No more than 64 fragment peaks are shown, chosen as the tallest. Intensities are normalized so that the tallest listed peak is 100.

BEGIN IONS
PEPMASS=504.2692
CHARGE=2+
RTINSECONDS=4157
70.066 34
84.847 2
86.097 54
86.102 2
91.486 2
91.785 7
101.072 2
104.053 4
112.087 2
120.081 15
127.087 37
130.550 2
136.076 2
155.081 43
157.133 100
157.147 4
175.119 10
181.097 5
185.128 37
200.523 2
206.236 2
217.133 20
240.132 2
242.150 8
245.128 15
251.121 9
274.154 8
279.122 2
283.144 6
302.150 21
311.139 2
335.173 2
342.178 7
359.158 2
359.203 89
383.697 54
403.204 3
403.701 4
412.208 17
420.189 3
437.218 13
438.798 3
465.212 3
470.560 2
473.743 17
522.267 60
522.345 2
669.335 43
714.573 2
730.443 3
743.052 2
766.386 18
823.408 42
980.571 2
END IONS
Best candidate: ALGPFYPSR
Probability: 99%
Modifications: none | Elemental formula: C48H70N12O12 | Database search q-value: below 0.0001 | Protein match: Alpha-crystallin A chain (Cryaa, P24622) | Organism: Mus musculus | Order not fixed by the main ion series: A1-L2, P7-S8
Fragment matches: immonium P (70.066), immonium L/I (86.097), immonium R-NH3 (112.087), immonium F (120.081), int(GP-CO) (127.087), immonium Y (136.076), int(GP) (155.081), a2 (157.133), y1 (175.119), b2 (185.128), int(PF-CO) (217.133), b3 (242.150), int(PF) (245.128), int(FY-CO) (283.144), int(GPF) (302.150), int(FY) (311.139), y5^2 (335.173), y3-NH3 (342.178), y3 (359.203), y6^2 (383.697), y7-H2O^2 (403.204), y7^2 (412.208), int(GPFY) (465.212), y4 (522.267), y5 (669.335), y6 (766.386), y7 (823.408)

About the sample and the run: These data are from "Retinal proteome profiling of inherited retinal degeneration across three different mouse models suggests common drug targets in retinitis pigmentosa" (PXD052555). The sample derives from Mus musculus. The peptides come from proteins digested with trypsin. Note that the data were acquired on Q Exactive with HCD fragmentation.